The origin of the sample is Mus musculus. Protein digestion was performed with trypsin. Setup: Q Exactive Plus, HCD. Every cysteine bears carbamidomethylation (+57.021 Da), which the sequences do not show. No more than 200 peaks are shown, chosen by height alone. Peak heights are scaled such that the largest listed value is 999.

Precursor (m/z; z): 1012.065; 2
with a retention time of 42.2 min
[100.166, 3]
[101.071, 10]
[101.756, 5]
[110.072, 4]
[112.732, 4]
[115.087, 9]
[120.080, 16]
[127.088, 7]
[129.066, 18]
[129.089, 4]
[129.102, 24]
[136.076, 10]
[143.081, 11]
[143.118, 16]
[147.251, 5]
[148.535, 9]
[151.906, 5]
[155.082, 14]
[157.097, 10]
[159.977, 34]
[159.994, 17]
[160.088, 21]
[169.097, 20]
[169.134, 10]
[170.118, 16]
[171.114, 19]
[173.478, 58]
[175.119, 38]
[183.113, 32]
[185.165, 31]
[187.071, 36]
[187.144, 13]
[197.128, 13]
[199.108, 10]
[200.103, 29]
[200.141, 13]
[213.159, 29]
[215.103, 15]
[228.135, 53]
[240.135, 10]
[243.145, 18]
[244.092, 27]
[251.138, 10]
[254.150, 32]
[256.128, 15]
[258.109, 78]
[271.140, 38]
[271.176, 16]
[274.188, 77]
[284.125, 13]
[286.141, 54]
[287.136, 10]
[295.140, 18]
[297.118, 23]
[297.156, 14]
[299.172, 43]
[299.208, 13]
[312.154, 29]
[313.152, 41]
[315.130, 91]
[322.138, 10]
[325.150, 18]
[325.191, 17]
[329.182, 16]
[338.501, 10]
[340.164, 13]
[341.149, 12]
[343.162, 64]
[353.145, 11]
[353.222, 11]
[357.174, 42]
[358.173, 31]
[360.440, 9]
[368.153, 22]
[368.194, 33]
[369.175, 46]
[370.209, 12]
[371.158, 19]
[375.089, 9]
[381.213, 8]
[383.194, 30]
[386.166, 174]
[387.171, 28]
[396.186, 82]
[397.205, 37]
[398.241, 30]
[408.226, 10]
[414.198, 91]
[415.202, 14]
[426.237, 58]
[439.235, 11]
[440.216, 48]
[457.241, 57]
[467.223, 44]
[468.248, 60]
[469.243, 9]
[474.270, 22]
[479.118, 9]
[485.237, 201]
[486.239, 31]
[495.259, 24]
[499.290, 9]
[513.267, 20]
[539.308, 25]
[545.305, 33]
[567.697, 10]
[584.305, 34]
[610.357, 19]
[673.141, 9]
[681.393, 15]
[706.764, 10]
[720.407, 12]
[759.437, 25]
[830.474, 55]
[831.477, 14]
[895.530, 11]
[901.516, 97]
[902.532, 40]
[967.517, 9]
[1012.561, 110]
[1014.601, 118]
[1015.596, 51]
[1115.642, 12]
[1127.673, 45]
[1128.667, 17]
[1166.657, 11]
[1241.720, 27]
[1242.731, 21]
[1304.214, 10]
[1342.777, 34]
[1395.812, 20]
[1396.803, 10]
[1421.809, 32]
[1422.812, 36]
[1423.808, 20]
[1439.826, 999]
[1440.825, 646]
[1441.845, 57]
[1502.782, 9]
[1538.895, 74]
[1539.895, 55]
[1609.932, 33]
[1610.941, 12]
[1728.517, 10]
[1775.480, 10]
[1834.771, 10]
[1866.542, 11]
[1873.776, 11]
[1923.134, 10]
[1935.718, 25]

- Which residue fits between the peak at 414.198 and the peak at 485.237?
  The gap equals 71.039 and corresponds to alanine (A), which has a residue mass of 71.037.

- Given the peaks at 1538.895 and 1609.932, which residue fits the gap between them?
  It works out to 71.037, which fits alanine (A) (residue mass 71.037).

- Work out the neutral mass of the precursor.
  A neutral mass of 2022.115 Da follows from (m/z − 1.00728) × 2.

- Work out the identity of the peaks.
  175.119 → y1
274.188 → y2
474.270 → y4
545.305 → y5
759.437 → y6
830.474 → y7
901.516 → y8
1014.601 → y9
1127.673 → y10
1241.720 → y11
1342.777 → y12
1439.826 → y13
1538.895 → y14
1609.932 → y15
129.066 → b2
228.135 → b3
343.162 → b4
414.198 → b5
485.237 → b6
584.305 → b7
457.241 → y4-NH3
1421.809 → y13-H2O
325.150 → b4-H2O
396.186 → b5-H2O
467.223 → b6-H2O
101.071 → a2
200.141 → a3
115.087 → AA-CO internal
143.081 → AA internal
143.118 → AV-CO internal
169.134 → VP-CO internal
171.114 → AV internal
187.071 → DA internal
197.128 → VP internal
199.108 → PT internal
215.103 → VD internal
258.109 → DAA internal
286.141 → AVD internal
295.140 → PTN-H2O internal
313.152 → PTN internal
329.182 → TNI internal
426.237 → PTNI internal
610.357 → PTNIIA internal
415.202 → b5 iso1
486.239 → b6 iso1
831.477 → y7 iso1
1015.596 → y9 iso1
1128.667 → y10 iso1
1242.731 → y11 iso1
1422.812 → y13-H2O iso1
1423.808 → y13-H2O iso2
1440.825 → y13 iso1
1539.895 → y14 iso1
1610.941 → y15 iso1

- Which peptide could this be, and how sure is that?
  GAVDAAVPTNIIAAK(+86.04)AAEVR
Confidence in the match: highly likely

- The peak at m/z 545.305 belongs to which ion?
  Ion: y5. m/z: 545.305. Corresponds to the last 5 residues (AAEVR), charge 1+.

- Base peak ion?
  Ion y13 is the peak at m/z 1439.826: the last 13 residues (PTNIIAAKAAEVR), charge 1+.

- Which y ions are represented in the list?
  y1, y2, y4, y5, y6, y7, y8, y9, y10, y11, y12, y13, y14 and y15.

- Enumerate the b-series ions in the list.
  b2, b3, b4, b5, b6 and b7.